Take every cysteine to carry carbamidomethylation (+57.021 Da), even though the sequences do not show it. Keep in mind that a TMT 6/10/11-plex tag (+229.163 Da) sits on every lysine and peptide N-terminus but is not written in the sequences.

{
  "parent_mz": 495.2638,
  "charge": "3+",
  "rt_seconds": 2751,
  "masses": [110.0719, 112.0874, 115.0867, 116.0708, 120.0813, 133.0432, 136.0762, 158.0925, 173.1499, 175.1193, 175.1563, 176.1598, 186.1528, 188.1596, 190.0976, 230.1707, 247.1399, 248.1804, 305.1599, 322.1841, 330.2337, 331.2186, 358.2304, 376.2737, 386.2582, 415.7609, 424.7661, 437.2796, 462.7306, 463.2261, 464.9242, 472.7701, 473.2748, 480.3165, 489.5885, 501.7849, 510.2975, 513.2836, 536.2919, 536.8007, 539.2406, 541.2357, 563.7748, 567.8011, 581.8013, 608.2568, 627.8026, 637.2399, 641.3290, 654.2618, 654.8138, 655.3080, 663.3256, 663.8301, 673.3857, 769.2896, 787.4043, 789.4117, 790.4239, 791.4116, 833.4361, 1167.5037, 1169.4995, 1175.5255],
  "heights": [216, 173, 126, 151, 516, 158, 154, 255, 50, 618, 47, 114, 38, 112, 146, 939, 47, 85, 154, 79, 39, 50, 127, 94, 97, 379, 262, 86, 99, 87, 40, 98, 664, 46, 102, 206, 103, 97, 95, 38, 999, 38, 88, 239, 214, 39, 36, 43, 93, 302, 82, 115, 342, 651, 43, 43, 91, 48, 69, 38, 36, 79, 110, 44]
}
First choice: QKDN(+0.98)GCFR
Conf.: 0.99
Modifications: deamidation on N4; Molecular formula: C57[13C]8H104N16[15N]2O19S; Precursor error: +2.7 ppm; Explained intensity: 56%; Taxon: Felis catus; Measured neutral mass: 1482.770 Da; Order not shown by the fragments: none
Peaks accounted for: Imm-R-NH3 at 112.0874, Imm-F at 120.0813, Imm-C(cam) at 133.0432, y1-NH3 at 158.0925, y1 at 175.1193, tag ion at 230.1707, y2-NH3 at 305.1599, y2 at 322.1841, a1 at 330.2337, b1 at 358.2304, b3²⁺ at 415.7609, b4²⁺ at 473.2748, parent-NH3³⁺ at 489.5885, b5²⁺ at 501.7849, y4 at 539.2406, y7²⁺ at 563.7748, b6²⁺ at 581.8013, y5-NH3 at 637.2399, y5 at 654.2618, y6 at 769.2896

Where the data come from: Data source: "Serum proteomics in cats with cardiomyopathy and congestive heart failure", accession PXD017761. This one is from Felis catus. The sample: material: serum. Protease used: trypsin. The data come from Q Exactive.